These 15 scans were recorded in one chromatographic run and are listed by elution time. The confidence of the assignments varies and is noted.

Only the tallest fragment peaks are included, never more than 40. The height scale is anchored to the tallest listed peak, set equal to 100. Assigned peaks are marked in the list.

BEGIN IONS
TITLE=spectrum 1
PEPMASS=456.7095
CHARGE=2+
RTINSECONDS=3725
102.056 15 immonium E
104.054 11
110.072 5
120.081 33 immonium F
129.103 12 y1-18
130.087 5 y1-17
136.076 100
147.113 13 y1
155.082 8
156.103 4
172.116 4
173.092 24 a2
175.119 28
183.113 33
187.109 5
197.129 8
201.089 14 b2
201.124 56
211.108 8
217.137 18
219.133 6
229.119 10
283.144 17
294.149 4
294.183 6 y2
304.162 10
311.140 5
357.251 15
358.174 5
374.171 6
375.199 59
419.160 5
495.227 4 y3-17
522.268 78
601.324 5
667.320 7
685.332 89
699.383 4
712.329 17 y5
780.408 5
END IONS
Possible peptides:
1. AEAEW[Dioxidation]FK	45%
Neutral mass: 911.404 Da

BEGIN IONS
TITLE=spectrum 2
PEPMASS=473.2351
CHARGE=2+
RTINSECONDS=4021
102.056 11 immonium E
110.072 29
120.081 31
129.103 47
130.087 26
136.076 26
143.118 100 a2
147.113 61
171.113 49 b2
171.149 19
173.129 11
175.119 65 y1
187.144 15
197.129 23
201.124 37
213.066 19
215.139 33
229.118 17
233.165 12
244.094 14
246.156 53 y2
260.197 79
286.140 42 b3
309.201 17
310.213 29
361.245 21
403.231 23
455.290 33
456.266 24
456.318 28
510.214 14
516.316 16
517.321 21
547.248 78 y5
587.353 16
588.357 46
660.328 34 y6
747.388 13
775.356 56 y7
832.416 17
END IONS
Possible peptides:
1. GLDLGEDAR	99%
Modifications: none
Formula: C38H64N12O16
Calculated mass: 944.4563 Da
Error: -0.7 ppm
Cleavages seen: 5 of 8
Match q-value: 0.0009
Protein match: Myosin-binding protein C, cardiac-type (MYBPC3, Q14896)
Position in protein: 1218-1226
Organism: Homo sapiens
Neutral mass: 944.456 Da
Cleavage: one end was not made by the enzyme
Order taken from the database: G1-L2, G5-D7

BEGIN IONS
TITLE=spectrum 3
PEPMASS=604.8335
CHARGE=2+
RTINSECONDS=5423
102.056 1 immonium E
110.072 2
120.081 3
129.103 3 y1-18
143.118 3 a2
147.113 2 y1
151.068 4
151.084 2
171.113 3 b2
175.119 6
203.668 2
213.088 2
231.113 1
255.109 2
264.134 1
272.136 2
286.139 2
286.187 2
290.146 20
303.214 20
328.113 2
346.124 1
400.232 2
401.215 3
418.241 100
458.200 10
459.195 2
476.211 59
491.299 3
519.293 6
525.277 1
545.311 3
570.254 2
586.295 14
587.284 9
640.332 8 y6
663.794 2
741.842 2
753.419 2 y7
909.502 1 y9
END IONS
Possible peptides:
1. AVEGVLPPDPSK	55%
Neutral mass: 1207.652 Da

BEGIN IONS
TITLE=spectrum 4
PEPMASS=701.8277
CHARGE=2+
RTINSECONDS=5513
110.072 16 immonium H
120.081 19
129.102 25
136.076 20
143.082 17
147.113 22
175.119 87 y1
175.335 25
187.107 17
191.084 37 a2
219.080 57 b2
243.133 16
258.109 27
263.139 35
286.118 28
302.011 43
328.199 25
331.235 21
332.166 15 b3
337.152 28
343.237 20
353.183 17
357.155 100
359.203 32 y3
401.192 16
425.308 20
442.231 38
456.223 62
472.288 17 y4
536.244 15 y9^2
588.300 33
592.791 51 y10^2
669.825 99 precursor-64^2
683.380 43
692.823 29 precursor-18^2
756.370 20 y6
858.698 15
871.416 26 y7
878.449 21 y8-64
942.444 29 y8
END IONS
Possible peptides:
1. SMLEADHM[Oxidation]LPSR	98%
Modifications: oxidation on M8
Formula: C57H95N17O20S2
Calculated mass: 1401.6381 Da
Error: +2.0 ppm
Cleavages seen: 8 of 11
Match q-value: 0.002
Protein match: Plakophilin-2 (PKP2, Q99959)
Position in protein: 358-369
Organism: Homo sapiens
Neutral mass: 1401.641 Da
Cleavage: one end was not made by the enzyme
Order taken from the database: S1-M2, H7-M8, P10-S11

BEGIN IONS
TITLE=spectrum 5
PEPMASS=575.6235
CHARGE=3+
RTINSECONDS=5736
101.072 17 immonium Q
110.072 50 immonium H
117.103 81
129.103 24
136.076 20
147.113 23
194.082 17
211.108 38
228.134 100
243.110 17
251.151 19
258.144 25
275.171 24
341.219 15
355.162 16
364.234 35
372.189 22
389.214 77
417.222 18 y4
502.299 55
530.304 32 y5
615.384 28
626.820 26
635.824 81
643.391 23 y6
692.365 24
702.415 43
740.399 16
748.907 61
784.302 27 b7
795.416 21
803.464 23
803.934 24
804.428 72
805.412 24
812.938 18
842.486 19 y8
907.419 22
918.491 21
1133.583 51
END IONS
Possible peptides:
1. AC[Carbamidomethyl]HATNEVAQLIQGGR	90%
Modifications: carbamidomethylation on C2
Formula: C70H117N25O24S
Calculated mass: 1723.8424 Da
Error: +3.6 ppm
Cleavages seen: 5 of 15
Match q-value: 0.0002
Protein match: Mitochondrial pyruvate carrier 1 (MPC1, Q9Y5U8)
Position in protein: 82-97
Organism: Homo sapiens
Neutral mass: 1723.849 Da
Cleavage: one end was not made by the enzyme
Order taken from the database: A1-E7, A9-Q10, Q13-R16

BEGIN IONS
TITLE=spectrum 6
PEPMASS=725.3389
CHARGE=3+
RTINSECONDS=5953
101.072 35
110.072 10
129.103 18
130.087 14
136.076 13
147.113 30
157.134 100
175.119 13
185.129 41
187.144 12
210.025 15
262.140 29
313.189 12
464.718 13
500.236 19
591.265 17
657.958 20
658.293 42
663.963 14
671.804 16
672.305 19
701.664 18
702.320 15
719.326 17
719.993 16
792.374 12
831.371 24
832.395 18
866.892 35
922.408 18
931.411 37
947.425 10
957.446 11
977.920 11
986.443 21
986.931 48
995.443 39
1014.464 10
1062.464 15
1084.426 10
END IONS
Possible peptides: no reliable match
Neutral mass: 2172.995 Da

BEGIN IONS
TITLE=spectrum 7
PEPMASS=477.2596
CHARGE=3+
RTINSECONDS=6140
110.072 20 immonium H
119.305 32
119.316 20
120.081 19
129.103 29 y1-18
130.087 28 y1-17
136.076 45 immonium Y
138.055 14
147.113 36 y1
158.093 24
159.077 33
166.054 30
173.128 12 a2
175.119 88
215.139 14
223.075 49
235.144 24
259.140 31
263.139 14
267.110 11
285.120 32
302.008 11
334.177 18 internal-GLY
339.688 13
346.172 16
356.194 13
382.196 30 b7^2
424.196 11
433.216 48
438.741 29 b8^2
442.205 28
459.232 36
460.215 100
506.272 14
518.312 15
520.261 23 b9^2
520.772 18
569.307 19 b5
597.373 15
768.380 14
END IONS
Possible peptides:
1. SLRPDHGLYMIK	80%
Neutral mass: 1428.757 Da

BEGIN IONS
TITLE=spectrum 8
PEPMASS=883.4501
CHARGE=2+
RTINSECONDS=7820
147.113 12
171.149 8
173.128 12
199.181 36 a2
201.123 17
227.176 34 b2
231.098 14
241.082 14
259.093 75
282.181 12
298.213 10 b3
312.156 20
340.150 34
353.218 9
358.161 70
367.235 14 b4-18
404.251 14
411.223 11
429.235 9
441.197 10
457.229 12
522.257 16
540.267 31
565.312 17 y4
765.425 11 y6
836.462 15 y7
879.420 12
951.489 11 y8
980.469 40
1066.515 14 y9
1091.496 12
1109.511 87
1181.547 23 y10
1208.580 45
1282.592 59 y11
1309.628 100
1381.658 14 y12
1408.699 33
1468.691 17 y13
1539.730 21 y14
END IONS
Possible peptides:
1. IIASVTDDDATVYQVR	99%
Modifications: none
Formula: C76H124N20O28
Calculated mass: 1764.8894 Da
Error: -2.1 ppm
Cleavages seen: 10 of 15
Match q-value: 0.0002
Protein match: Titin (TTN, Q8WZ42)
Position in protein: 31915-31930
Organism: Homo sapiens
Neutral mass: 1764.886 Da
Cleavage: one end was not made by the enzyme
Order taken from the database: T11-V12, Y13-R16

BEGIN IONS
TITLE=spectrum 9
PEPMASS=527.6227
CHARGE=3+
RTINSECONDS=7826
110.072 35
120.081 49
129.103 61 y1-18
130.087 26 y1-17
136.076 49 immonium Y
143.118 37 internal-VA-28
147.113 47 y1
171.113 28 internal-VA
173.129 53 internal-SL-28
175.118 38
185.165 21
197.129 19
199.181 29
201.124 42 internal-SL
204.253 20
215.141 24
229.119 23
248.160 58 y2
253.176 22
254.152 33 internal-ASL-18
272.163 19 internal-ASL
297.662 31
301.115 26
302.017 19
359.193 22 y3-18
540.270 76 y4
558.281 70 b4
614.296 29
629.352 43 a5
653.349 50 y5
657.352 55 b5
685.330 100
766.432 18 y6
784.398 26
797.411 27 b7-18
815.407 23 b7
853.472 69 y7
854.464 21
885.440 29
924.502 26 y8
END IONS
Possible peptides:
1. RPW[Trp->Kynurenin]NVASLIYETK	85%
Modifications: oxidation to kynurenine on W3
Formula: C72H113N19O21
Calculated mass: 1579.8358 Da
Error: +6.6 ppm
Cleavages seen: 8 of 12
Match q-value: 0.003
Protein match: Complement component C9 (C9, P02748)
Position in protein: 195-207
Organism: Homo sapiens
Neutral mass: 1579.846 Da
Order taken from the database: R1-N4, Y10-E11

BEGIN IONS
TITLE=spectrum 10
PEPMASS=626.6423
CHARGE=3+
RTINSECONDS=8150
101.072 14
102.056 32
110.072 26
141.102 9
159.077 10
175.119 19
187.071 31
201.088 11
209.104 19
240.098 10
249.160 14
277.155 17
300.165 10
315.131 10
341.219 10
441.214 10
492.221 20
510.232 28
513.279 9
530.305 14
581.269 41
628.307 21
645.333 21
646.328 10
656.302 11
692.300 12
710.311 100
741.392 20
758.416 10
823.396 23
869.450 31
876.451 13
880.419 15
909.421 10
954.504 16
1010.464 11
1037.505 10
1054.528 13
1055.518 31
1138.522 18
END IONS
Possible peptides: unassigned
Neutral mass: 1876.905 Da

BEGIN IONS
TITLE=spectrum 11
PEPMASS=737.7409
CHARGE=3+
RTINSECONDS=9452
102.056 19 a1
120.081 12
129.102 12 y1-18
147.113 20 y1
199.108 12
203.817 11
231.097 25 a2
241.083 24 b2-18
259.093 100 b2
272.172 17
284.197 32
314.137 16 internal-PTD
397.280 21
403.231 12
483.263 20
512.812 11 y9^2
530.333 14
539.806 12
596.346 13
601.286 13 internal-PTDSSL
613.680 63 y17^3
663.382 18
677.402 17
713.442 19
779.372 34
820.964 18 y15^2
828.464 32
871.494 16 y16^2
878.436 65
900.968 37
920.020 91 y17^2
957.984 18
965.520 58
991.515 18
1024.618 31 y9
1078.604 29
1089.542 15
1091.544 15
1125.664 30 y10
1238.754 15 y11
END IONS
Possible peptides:
1. EEIPTDSSLITPVDRPVLTK isolated at M+1	90%
Modifications: none
Formula: C97H164N24O34
Calculated mass: 2209.1842 Da
Cleavages seen: 8 of 19
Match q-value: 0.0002
Protein match: Cardiomyopathy-associated protein 5 (CMYA5, Q8N3K9)
Position in protein: 1371-1390
Organism: Homo sapiens
Neutral mass: 2210.201 Da (M+1 peak)
Order taken from the database: D6-L9, P12-T19

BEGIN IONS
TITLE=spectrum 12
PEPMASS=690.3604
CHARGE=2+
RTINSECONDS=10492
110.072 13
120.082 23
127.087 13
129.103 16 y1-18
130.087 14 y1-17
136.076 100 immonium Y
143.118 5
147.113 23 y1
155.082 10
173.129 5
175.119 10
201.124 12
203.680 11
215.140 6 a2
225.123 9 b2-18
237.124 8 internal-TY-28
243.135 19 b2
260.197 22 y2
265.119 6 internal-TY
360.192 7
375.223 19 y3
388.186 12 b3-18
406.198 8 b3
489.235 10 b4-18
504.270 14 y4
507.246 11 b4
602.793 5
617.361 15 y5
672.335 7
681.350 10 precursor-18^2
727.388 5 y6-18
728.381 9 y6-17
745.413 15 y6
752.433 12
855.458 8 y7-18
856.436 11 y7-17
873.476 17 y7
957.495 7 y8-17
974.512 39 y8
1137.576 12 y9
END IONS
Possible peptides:
1. [Formyl]-LTYTQQLEDLK	75%
2. LT[Formyl]YTQQLEDLK	10%
Protein match: Myosin-7 (MYH7, P12883)
Position in protein: 1306-1316
Organism: Homo sapiens
Neutral mass: 1378.706 Da

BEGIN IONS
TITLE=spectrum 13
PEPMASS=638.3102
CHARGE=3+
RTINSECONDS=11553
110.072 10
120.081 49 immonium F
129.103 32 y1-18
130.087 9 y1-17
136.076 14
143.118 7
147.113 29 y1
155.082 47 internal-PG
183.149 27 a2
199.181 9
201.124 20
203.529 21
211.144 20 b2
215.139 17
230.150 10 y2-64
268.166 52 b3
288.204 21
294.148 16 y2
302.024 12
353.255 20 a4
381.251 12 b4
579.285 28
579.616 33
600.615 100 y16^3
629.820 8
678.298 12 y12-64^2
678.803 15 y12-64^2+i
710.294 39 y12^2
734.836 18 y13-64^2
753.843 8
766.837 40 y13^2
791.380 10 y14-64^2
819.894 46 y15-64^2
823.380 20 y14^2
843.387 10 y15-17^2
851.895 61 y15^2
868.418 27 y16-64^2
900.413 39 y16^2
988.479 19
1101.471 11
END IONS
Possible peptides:
1. LPGLLGNFPGPFEEEM[Oxidation]K plus a sodium ion in place of a proton (+21.982 Da), site not determined	75%
2. LPGLLGNFP[Oxidation]GPFEEEMK, carrying a sodium ion in place of a proton (+21.982 Da) at an undetermined site	15%
Protein match: Acid ceramidase (ASAH1, Q13510)
Position in protein: 101-117
Organism: Homo sapiens
Neutral mass: 1911.909 Da

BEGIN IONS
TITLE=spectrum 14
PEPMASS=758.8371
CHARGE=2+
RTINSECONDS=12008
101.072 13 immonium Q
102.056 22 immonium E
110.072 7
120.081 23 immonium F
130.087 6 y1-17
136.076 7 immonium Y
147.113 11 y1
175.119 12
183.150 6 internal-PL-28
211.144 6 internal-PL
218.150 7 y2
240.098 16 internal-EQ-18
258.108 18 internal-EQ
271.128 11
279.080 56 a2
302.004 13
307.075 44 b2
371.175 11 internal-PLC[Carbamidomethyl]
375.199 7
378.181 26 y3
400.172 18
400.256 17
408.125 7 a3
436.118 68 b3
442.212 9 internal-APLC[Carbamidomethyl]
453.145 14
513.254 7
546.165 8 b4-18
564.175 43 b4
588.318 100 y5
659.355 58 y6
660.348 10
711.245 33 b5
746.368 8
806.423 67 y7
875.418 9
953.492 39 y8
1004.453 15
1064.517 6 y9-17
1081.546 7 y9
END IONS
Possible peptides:
1. C[Pyro-carbamidomethyl]YEQFFAPLC[Carbamidomethyl]AK	75%
Neutral mass: 1515.660 Da

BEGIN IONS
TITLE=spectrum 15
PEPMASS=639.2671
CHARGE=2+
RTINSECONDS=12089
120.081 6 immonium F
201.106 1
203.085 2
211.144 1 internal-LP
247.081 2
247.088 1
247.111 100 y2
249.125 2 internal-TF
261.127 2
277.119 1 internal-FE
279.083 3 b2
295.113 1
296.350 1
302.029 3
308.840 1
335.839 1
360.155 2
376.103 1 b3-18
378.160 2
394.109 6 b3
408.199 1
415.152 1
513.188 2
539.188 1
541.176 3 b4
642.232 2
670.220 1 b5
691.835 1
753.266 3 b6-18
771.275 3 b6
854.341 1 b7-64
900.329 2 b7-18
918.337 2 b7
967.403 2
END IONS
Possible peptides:
1. M[Oxidation]MDFETFLPM	55%
2. MM[Oxidation]DFETFLPM	40%
Protein match: Myosin light chain 3 (MYL3, P08590)
Position in protein: 108-117
Organism: Homo sapiens
Neutral mass: 1276.520 Da

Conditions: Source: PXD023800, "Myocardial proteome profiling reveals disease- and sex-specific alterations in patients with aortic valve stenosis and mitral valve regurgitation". The sample was taken from Homo sapiens. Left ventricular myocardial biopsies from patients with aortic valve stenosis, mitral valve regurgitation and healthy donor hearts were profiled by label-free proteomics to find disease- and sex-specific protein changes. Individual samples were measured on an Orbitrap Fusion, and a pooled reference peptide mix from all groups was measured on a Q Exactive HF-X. SDS lysis, bead homogenisation, SP3 clean-up, trypsin/LysC digestion, StageTips; pooled peptide reference; nanoLC C18 200-min gradient; Q Exactive HF-X Top20 DDA (reference) or Orbitrap Fusion (individual samples); label-free. Enzyme: trypsin. Fragmentation type: HCD.